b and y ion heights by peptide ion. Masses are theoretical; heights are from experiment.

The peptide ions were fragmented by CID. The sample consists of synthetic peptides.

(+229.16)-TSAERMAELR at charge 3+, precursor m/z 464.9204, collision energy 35
175.1190 5 y1
288.2030 38 y2
387.7190 4 b5^2
388.2158 13 y6^2
417.2456 2 y3
418.2499 3 b2
453.2393 4 b6^2
488.2827 11 y4
489.2870 10 b3
531.7717 2 y9^2
553.2791 100 b8^2
609.8211 12 b9^2
618.3297 18 b4
619.3232 19 y5

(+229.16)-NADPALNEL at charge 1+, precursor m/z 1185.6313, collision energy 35
344.2131 3 b1
415.2502 6 b2
530.2772 100 b3
627.3300 2 b4
656.3614 9 y6
698.3671 12 b5
811.4511 23 b6
925.4941 18 b7
1054.5366 32 b8

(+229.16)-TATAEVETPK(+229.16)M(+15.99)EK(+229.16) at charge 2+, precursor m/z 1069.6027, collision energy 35
331.2179 4 b1
376.2757 21 y1
402.2550 13 b2
503.3027 17 b3
505.3183 8 y2
574.3398 19 b4
604.3597 15 y6^2
652.3537 8 y3
668.8810 4 y7^2
703.3824 74 b5
718.4152 26 y8^2
743.9295 6 b10^2
782.9365 4 y9^2
802.4508 68 b6
817.4472 4 b11^2
818.4550 6 y10^2
868.9789 13 y11^2
881.9685 19 b12^2
904.4974 17 y12^2
931.4934 81 b7
1009.6116 13 y4
1032.5410 100 b8
1106.6644 66 y5
1207.7120 57 y6
1336.7546 51 y7
1435.8231 49 y8
1486.8517 13 b10
1564.8657 15 y9
1635.9028 11 y10
1736.9504 9 y11
1762.9297 23 b12
1807.9875 8 y12

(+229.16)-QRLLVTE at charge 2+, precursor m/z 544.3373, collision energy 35
249.1081 59 y2
348.1765 7 y3
358.2288 14 b1
370.7527 91 b4^2
420.2869 100 b5^2
461.2606 43 y4
470.8107 91 b6^2
514.3299 21 b2
574.3447 2 y5
627.4139 8 b3
730.4457 16 y6
740.4980 37 b4
839.5665 55 b5
940.6141 8 b6

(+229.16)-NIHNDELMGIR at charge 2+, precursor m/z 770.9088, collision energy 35
288.2030 2 y2
344.2131 30 b1
345.2245 7 y3
412.2166 11 b5^2
457.2972 25 b2
476.2650 24 y4
533.2800 19 b7^2
542.7639 3 y9^2
589.3490 37 y5
594.3561 18 b3
598.8002 4 b8^2
599.3058 3 y10^2
627.3109 28 b9^2
683.8530 5 b10^2
708.3990 10 b4
718.3916 100 y6
823.4260 86 b5
833.4186 11 y7
947.4615 24 y8
952.4686 21 b6
1065.5526 8 b7
1084.5204 48 y9
1196.5931 9 b8
1197.6045 22 y10
1253.6146 6 b9
1366.6986 12 b10

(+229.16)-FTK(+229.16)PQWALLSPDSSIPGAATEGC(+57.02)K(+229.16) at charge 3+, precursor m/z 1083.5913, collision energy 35
376.2757 2 y1
530.8314 4 b5^2
536.3064 2 y2
560.2869 18 y9^2
593.3278 7 y3
616.8290 2 y10^2
623.8711 5 b6^2
659.3896 17 b7^2
660.3450 6 y11^2
715.9316 29 b8^2
722.3704 3 y4
772.4737 41 b9^2
809.9008 11 y14^2
815.9897 56 b10^2
823.4181 6 y5
835.5442 6 b3
853.4169 3 y15^2
894.4553 8 y6
922.0295 15 b12^2
965.4924 13 y7
966.5009 11 y17^2
1009.0616 28 b14^2
1022.5138 4 y8
1060.6555 2 b5
1065.6036 64 b15^2
1119.5665 100 y9
1142.6407 1 b17^2
1178.1593 5 b18^2
1213.6779 4 b19^2
1232.6506 6 y10
1317.7720 2 b7
1319.6826 5 y11
1328.7230 3 b21^2
1406.7147 3 y12
1430.8561 2 b8
1437.2490 2 b23^2
1543.9401 4 b9
1618.7944 12 y14
1630.9722 5 b10
1705.8264 5 y15
1818.9105 1 y16

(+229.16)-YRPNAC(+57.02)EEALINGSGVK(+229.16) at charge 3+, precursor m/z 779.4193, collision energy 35
376.2757 18 y1
416.2374 1 b5^2
475.3441 5 y2
496.2527 2 b6^2
532.3656 15 y3
544.3373 1 y9^2
549.3347 2 b2
560.7740 5 b7^2
619.3976 11 y4
625.2953 23 b8^2
646.3874 2 b3
660.8138 53 b9^2
673.3799 3 y11^2
676.4191 25 y5
717.3559 100 b10^2
753.3952 8 y12^2
760.4304 8 b4
788.9138 1 y13^2
790.4620 25 y6
831.4675 36 b5
845.9352 2 y14^2
859.4301 15 b13^2
894.4616 6 y15^2
902.9461 7 b14^2
903.5461 22 y7
931.4568 8 b15^2
972.5121 4 y16^2
980.9910 7 b16^2
1016.6302 4 y8
1087.6672 2 y9
1216.7098 2 y10
1249.5833 2 b8
1320.6204 3 b9
1433.7045 4 b10
1546.7886 2 b11

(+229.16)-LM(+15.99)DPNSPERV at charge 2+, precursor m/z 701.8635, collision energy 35
274.1874 2 y2
343.2543 3 b1
500.2827 2 y4
587.3148 2 y5
605.3166 67 b3
643.3240 4 b9^2
798.4105 100 y7
816.4123 1 b5
903.4443 3 b6
1060.4728 2 y9
1129.5397 2 b8

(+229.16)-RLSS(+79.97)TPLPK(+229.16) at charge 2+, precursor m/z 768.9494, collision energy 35
376.2757 16 y1
377.1965 3 b4^2
386.2713 13 b1
427.7204 1 b5^2
473.3285 100 y2
499.3554 7 b2
532.7888 1 b7^2
576.3174 1 y8^2
581.3152 6 b8^2
586.3874 9 b3
683.4653 97 y4
753.3857 8 b4
784.5130 36 y5
854.4335 9 b5
951.4862 8 b6
1038.5433 7 y7
1064.5703 43 b7
1151.6274 6 y8
1161.6230 3 b8

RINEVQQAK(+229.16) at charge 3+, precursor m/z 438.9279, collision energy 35
257.1426 7 b4^2
288.1894 31 y3^2
306.6768 25 b5^2
352.2186 29 y4^2
370.7061 48 b6^2
376.2757 73 y1
384.2354 3 b3
401.7528 7 y5^2
434.7354 1 b7^2
447.3128 56 y2
466.2741 1 y6^2
470.2540 100 b8^2
513.2780 18 b4
575.3714 40 y3
579.8376 4 y8^2
612.3464 35 b5
703.4300 3 y4
740.4050 22 b6

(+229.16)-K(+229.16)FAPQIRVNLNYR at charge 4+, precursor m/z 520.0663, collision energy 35
175.1190 9 y1
294.2177 9 b1^2
338.1823 5 y2
367.7519 20 b2^2
389.7140 23 y6^2
403.2704 59 b3^2
424.9106 7 y10^3
433.9482 18 b7^3
452.2252 16 y3
466.9710 5 b8^3
467.7645 5 y7^2
497.6124 5 y12^3
504.9854 77 b9^3
542.6801 9 b10^3
565.3093 20 y4
572.3682 16 b6^2
580.6943 100 b11^3
587.4281 5 b1
588.3358 5 y9^2
635.0488 41 b12^3
636.8622 34 y10^2
650.4187 9 b7^2
672.3807 14 y11^2
679.3522 16 y5
745.9150 27 y12^2
756.9744 5 b9^2
778.4206 18 y6
805.5336 5 b3
813.5164 2 b10^2
870.5379 25 b11^2